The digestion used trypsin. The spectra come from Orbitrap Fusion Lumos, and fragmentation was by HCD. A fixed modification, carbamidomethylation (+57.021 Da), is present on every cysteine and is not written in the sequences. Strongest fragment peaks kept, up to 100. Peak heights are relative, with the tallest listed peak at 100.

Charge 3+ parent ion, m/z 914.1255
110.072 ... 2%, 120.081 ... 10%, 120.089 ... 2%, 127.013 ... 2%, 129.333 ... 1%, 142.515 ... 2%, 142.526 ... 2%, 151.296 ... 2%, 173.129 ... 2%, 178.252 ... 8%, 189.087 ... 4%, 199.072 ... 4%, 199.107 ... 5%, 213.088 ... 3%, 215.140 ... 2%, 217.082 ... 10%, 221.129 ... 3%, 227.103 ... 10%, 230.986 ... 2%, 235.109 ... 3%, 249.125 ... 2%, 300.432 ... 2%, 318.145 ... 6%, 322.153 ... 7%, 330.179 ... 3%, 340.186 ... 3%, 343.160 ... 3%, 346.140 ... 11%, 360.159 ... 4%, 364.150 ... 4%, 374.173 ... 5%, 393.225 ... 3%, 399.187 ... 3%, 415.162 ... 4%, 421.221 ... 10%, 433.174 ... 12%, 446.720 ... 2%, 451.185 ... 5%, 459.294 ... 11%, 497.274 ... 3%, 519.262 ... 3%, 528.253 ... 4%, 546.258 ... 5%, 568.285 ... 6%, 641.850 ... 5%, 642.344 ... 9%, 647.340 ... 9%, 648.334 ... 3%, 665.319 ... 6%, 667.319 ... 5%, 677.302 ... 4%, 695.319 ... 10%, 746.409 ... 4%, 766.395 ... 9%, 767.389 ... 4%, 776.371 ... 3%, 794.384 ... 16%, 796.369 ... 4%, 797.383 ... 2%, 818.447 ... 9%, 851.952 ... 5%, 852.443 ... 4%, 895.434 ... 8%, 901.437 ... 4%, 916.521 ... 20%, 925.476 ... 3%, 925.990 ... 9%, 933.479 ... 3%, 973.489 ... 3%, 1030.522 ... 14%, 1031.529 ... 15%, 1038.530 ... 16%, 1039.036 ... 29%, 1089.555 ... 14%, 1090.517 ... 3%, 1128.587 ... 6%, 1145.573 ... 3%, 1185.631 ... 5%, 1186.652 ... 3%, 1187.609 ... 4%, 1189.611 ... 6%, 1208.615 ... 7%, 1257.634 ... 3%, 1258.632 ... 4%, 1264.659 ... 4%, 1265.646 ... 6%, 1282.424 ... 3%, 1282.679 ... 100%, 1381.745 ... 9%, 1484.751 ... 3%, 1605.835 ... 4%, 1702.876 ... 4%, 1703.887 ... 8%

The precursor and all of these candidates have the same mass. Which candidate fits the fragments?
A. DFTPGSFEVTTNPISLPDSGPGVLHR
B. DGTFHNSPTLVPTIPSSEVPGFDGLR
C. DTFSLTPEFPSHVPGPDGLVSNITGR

Option C. Matched b and y ions by option: 1 for A, 1 for B and 19 for C.

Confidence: 0.99
Labelled peaks: {"imm. H": 110.07, "imm. F": 120.08, "a2": 189.09, "b2-H2O": 199.07, "int. TP": 199.11, "int. PD": 213.09, "int. LT": 215.14, "b2": 217.08, "int. TF-CO": 221.13, "int. PE": 227.10, "int. FS": 235.11, "int. TF": 249.13, "int. PSH": 322.15, "b3-H2O": 346.14, "b3": 364.15, "int. PEF": 374.17, "int. PSHV": 421.22, "b4-H2O": 433.17, "b4": 451.19, "b5-H2O": 546.26, "y13(2+)": 641.85, "y6": 647.34, "b6": 665.32, "int. PEFPSH": 695.32, "y7": 746.41, "y17(2+)": 851.95, "y9": 916.52, "y18(2+)": 925.48, "y10": 1031.53, "y20(2+)": 1038.53, "y20(2+) isotope": 1039.04, "y11": 1128.59, "y22(2+)": 1145.57, "y12": 1185.63, "y13-H2O": 1264.66, "y13-NH3": 1265.65, "y13": 1282.68, "y14": 1381.75, "y16": 1605.84, "y17": 1702.88, "y17 isotope": 1703.89}